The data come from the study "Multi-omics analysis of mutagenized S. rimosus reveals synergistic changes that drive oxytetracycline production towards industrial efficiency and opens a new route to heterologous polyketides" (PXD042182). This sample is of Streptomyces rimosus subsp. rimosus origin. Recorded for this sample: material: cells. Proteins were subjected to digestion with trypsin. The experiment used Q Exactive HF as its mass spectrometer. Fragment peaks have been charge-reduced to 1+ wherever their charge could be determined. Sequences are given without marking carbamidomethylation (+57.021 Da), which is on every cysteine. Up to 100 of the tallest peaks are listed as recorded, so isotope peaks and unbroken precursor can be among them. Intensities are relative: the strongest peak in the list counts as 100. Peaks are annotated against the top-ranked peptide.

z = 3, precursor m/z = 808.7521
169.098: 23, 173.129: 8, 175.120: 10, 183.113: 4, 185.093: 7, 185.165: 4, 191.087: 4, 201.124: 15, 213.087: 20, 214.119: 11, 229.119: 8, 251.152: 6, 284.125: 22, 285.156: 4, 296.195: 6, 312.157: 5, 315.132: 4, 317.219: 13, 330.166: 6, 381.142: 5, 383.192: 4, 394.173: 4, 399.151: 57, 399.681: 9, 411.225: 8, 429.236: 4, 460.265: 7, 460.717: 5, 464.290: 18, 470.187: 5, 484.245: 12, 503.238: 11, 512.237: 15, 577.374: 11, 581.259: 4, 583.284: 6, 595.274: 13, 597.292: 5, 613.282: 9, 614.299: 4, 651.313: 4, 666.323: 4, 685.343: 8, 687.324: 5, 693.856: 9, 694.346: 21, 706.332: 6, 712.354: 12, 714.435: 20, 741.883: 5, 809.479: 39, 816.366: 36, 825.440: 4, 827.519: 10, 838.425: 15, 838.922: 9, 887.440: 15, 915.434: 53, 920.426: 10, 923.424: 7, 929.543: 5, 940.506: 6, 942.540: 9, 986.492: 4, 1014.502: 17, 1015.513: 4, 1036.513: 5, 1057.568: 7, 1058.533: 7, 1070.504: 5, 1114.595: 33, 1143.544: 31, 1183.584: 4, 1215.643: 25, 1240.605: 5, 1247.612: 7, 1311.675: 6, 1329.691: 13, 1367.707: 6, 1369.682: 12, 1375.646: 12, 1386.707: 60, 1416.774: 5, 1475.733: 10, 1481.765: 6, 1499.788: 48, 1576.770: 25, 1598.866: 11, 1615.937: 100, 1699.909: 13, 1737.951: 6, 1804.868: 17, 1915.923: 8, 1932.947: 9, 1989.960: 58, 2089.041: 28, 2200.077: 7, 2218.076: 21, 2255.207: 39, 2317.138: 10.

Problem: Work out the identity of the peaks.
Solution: y3 = 317.219, y4 = 464.290, y5 = 577.374, y6 = 714.435, y7 = 827.519, y8 = 942.540, y9 = 1057.568, y10 = 1114.595, y11 = 1215.643, y12 = 1329.691, y13 = 1386.707, y13^2+ = 693.856, y14 = 1499.788, y15 = 1598.866, y16 = 1699.909, b3 = 214.119, y12-H2O = 1311.675, y13-NH3 = 1369.682, y13-NH3^2+ = 685.343, y14-H2O = 1481.765, y14-NH3^2+ = 741.883, b19-H2O^2+ = 915.434, APD internal = 284.125, IGN internal = 285.156, DIT-H2O internal = 312.157, DIT internal = 330.166, PDAD internal = 399.151, DITV internal = 429.236, PDADI internal = 512.237, PDADIT internal = 613.282

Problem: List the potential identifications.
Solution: AAAPDADITVIGNTGDDIHLFGLK
Posterior probability: 99%
Lower-ranked matches: nothing close